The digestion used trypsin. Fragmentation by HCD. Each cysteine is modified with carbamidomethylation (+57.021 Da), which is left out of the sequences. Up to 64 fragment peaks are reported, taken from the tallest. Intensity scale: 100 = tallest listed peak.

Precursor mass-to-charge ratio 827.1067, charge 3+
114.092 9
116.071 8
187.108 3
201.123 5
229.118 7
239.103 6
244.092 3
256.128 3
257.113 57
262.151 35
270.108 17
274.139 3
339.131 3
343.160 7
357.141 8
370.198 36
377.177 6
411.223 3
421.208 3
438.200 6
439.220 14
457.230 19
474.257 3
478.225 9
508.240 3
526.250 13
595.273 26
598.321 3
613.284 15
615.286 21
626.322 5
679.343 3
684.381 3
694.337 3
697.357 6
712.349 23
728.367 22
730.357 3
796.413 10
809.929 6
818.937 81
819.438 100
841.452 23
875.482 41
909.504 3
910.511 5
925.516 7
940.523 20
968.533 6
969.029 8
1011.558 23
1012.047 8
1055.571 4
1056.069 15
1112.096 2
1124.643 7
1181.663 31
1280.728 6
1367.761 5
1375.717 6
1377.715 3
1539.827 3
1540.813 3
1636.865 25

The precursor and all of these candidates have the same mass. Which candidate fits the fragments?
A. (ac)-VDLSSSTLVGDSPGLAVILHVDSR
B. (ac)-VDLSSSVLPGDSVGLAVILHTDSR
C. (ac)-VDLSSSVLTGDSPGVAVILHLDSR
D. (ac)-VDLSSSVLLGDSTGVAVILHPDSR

It is B, (ac)-VDLSSSVLPGDSVGLAVILHTDSR. Matches (b and y ions) = 9 for A, 25 for B, 13 for C and 13 for D.

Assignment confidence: secure
Ion assignments:
- y16++ iso1, 819.438
- y16++, 818.937
- b2, 257.113
- y17++, 875.482
- b3, 370.198
- y2, 262.151
- y11, 1181.663
- y16, 1636.865
- b7-H2O, 712.349
- y9, 1011.558
- y7, 841.452
- y6, 728.367
- y5, 615.286
- y8, 940.523
- b4, 457.230
- int(PGD), 270.108
- b6-H2O, 613.284
- b4-H2O, 439.220
- b5-H2O, 526.250
- a1, 114.092
- y4, 478.225
- y19++ iso1, 969.029
- int(PGDS), 357.141
- y20++, 1012.047
- a2, 229.118
- y10, 1124.643
- y16-H2O++, 809.929
- b2-H2O, 239.103
- y19++, 968.533
- y12, 1280.728
- y3, 377.177
- y13, 1367.761
- int(LS), 201.123
- y21++, 1055.571
- int(SSV), 274.139
- int(SSV-H2O), 256.128
- b7, 730.357
- y13++, 684.381
- y15, 1539.827
- int(SV), 187.108
- y22++, 1112.096